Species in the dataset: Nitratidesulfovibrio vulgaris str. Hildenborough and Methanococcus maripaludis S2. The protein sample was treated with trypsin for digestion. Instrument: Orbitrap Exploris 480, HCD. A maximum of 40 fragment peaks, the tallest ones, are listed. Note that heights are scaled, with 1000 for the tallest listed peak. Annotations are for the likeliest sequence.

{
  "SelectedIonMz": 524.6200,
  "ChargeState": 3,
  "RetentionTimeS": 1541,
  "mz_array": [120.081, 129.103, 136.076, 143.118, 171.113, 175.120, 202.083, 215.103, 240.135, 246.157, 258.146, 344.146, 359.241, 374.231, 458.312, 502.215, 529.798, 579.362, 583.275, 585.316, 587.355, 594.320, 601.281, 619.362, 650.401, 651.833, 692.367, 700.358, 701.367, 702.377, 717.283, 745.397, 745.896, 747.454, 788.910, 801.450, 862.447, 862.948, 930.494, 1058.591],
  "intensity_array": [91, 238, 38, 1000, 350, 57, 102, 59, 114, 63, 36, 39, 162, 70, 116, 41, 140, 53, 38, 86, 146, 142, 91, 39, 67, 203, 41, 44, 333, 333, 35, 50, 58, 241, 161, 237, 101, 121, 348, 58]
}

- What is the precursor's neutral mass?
  Multiplying (m/z − 1.00728) by 3 gives a neutral mass of 1570.838 Da.

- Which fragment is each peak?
  143.118	a2+
171.113	b2+
930.494	y8+
702.377	y6+
701.367	y12++
801.450	y7+
651.833	y11++
359.241	y3+
587.355	y5+
594.320	y10++
529.798	y9++
458.312	y4+
240.135	internal EK-H2O
585.316	y10-H2O++
246.157	y2+
215.103	internal VD
1058.591	y9+
175.120	y1+
502.215	internal DEKE
692.367	y12-H2O++
344.146	internal VDE
258.146	internal EK

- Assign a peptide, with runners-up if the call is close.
  1. AVVDEKEVDEVIAR [99%]

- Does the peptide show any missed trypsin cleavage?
  Uncut after K6; total 1.

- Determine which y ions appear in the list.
  y1, y2, y3, y4, y5, y6, y7, y8, y9, y10, y11 and y12.

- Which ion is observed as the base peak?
  The ion observed at m/z 143.118 is a2+. It represents the first 2 residues (AV), charge 1+, minus CO.

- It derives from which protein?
  Trigger factor (tig, Q72CE9, Nitratidesulfovibrio vulgaris), residues 130 to 143.